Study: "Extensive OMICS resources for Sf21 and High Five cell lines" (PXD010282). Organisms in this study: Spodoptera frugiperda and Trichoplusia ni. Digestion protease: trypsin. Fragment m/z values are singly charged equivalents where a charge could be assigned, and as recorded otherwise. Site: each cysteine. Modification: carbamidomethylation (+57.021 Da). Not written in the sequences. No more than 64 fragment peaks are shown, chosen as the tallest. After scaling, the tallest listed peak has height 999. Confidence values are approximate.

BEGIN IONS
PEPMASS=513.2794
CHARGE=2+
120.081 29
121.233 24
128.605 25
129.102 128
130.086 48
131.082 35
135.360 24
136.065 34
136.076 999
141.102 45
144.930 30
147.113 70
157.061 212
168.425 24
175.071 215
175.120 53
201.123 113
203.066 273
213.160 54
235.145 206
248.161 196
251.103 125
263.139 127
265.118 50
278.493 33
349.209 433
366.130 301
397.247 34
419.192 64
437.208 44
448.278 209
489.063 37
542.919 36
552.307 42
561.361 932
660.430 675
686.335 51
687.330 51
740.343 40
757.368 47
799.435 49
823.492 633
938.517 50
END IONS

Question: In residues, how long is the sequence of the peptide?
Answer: The peptide has 9 residues.

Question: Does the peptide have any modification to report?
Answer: No modifications to list.

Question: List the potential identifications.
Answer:
  SDYVLVTTK - very strong, 99%

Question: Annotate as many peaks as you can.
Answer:
147.113	y(1)
248.161	y(2)
349.209	y(3)
448.278	y(4)
561.361	y(5)
660.430	y(6)
823.492	y(7)
938.517	y(8)
203.066	b(2)
366.130	b(3)
129.102	y(1)-H2O
130.086	y(1)-NH3
175.071	a(2)
201.123	internal VT
213.160	internal VL
235.145	internal YV-CO
263.139	internal YV
136.076	imm(Y)

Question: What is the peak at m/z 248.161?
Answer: mz=248.161; ion=y(2); description=the last 2 residues (TK), charge 1+